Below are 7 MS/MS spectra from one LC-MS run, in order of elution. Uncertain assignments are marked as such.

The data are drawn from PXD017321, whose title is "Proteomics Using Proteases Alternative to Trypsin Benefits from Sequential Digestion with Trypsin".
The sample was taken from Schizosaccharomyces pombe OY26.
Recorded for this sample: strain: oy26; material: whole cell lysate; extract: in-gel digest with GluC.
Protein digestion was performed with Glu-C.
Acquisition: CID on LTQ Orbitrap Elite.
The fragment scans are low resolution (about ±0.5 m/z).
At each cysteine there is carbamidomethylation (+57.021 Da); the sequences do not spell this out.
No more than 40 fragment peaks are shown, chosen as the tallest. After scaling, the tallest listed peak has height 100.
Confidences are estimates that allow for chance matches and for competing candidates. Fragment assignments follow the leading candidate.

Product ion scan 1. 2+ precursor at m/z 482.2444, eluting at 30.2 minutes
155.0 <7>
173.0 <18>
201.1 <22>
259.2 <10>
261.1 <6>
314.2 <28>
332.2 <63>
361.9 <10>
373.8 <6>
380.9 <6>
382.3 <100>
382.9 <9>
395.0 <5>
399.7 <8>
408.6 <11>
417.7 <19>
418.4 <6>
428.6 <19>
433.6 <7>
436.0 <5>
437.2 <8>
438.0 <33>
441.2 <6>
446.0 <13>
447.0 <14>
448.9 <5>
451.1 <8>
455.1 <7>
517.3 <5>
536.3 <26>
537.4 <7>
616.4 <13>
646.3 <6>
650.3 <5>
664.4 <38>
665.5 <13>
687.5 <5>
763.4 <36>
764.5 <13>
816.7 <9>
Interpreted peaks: 201.1 (b2), 259.2 (y2-H2O), 382.3 (y6^2+), 438.0 (y7-H2O^2+), 447.0 (y7^2+), 536.3 (y4), 537.4 (y4 13C), 664.4 (y5), 665.5 (y5 13C), 687.5 (b6), 763.4 (y6), 764.5 (y6 13C)
Possible identities:
#1 AEVKKMEE	99%
Monoisotopic mass: 962.4743 Da; Bond coverage: 5 of 7

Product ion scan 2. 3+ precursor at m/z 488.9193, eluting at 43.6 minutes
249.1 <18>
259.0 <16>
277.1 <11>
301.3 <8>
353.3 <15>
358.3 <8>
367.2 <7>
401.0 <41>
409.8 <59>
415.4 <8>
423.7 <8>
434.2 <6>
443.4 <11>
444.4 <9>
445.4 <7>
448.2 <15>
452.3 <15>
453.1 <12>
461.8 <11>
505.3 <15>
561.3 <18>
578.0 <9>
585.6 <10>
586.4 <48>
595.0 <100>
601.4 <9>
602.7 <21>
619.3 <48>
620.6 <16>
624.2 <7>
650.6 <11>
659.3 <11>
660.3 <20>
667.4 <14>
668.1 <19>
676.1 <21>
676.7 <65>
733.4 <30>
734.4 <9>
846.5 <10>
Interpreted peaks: 249.1 (a2), 259.0 (y2-NH3 or b2-H2O), 277.1 (b2), 423.7 (b7^2+), 505.3 (y4), 595.0 (y10^2+), 619.3 (y5), 659.3 (b11^2+), 676.7 (y11^2+), 733.4 (b6), 734.4 (b6 13C), 846.5 (b7)
Possible identities:
#1 IYNRDALNTKQE	99%
Monoisotopic mass: 1463.7369 Da; Bond coverage: 6 of 11

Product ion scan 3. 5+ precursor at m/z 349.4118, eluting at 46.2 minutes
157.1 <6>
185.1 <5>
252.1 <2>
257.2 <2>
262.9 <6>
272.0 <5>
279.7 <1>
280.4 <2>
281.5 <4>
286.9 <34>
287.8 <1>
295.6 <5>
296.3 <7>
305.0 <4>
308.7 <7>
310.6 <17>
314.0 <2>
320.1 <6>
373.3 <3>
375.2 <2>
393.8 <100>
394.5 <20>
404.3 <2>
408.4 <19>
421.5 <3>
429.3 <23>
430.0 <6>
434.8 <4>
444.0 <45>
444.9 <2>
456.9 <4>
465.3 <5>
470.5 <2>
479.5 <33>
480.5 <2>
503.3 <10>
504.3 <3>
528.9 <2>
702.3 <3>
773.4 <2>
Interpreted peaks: 185.1 (b2), 286.9 (y8^3+), 308.7 (y5^2+), 310.6 (y9^3+), 375.2 (y3), 393.8 (y7^2+), 408.4 (b7^2+), 429.3 (y8^2+), 444.0 (b8^2+), 479.5 (b9^2+), 503.3 (y4), 504.3 (y4 13C)
Possible identities:
#1 IAKKLTCAAVAIKRAE	99%
Monoisotopic mass: 1742.0237 Da; Bond coverage: 7 of 15

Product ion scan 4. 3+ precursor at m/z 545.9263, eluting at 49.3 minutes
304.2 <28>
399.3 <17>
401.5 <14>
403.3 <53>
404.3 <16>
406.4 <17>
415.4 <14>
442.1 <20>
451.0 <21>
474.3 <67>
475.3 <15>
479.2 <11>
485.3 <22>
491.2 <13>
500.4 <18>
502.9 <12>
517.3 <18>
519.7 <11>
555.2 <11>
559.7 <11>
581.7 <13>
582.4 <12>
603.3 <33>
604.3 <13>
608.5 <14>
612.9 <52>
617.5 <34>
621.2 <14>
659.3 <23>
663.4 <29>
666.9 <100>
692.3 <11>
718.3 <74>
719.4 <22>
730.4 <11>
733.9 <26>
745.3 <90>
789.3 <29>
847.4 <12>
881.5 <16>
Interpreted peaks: 304.2 (y2), 403.3 (y3), 404.3 (y3 13C), 474.3 (y4), 475.3 (y4 13C), 517.3 (b10^2+ or a5), 581.7 (b11^2+), 603.3 (y5), 604.3 (y5 13C), 608.5 (b12-H2O^2+), 617.5 (b12^2+), 659.3 (b6), 666.9 (b13^2+), 718.3 (y6), 719.4 (y6 13C), 745.3 (b14^2+), 789.3 (y7), 847.4 (b8)
Possible identities:
#1 AVKMDNSTADEAVRE	99%
Monoisotopic mass: 1634.7570 Da; Bond coverage: 8 of 14

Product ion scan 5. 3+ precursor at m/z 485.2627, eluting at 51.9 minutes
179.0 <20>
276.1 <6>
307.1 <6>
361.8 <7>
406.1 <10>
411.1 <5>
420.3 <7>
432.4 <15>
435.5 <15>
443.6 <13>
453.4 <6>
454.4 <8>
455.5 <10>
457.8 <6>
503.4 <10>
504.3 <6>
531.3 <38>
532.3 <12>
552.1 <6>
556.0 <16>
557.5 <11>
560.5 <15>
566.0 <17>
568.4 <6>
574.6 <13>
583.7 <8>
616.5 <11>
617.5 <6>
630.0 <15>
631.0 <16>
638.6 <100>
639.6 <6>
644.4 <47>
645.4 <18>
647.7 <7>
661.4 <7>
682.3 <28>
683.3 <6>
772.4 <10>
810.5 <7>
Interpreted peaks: 179.0 (y1), 276.1 (a2), 307.1 (y2), 406.1 (y6^2+), 443.6 (b8^2+), 454.4 (y3), 531.3 (b5), 532.3 (b5 13C), 568.4 (y4), 574.6 (b10^2+), 638.6 (b11^2+), 644.4 (b6), 645.4 (b6 13C), 682.3 (y5), 683.3 (y5 13C), 772.4 (b7), 810.5 (y6)
Possible identities:
#1 RFAGVLKNNFKC	99%
Monoisotopic mass: 1452.7660 Da; Bond coverage: 7 of 11

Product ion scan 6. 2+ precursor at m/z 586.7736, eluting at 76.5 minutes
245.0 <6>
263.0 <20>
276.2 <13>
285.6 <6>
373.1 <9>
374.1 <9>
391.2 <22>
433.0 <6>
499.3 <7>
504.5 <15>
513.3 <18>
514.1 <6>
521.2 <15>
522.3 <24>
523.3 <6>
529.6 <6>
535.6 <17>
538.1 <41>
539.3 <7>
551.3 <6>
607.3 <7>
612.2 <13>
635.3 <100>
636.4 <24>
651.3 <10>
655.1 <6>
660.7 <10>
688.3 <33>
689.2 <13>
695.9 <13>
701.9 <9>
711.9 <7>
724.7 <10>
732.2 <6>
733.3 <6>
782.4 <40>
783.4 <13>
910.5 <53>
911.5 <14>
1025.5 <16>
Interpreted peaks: 245.0 (y2-H2O), 263.0 (y2), 373.1 (y3-H2O), 391.2 (y3), 513.3 (b8^2+), 521.2 (y4-NH3 or y8^2+), 522.3 (b4), 523.3 (b4 13C), 538.1 (y4), 539.3 (y4 13C), 607.3 (a5), 635.3 (b5), 636.4 (b5 13C), 651.3 (y5), 782.4 (b6), 783.4 (b6 13C), 910.5 (b7), 911.5 (b7 13C), 1025.5 (b8)
Possible identities:
#1 MRAYIFQDE	99%
Monoisotopic mass: 1171.5332 Da; Bond coverage: 5 of 8

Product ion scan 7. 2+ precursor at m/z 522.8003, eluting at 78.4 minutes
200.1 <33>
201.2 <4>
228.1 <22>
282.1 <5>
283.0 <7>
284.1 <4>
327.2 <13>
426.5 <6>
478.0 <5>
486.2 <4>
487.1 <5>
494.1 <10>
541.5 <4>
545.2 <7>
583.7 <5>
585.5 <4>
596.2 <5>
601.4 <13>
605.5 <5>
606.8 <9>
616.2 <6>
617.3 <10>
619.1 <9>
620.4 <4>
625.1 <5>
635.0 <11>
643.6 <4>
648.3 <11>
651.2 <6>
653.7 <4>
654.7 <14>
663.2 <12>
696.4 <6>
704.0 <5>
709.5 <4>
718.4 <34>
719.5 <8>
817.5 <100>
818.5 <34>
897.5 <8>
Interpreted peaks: 200.1 (a2), 228.1 (b2), 327.2 (b3), 585.5 (y5-H2O), 718.4 (y6), 719.5 (y6 13C), 817.5 (y7), 818.5 (y7 13C), 897.5 (b8)
Possible identities:
#1 LNVDIKTLE	45%
#2 NIVTKLDLE	20%
#3 anything else	35%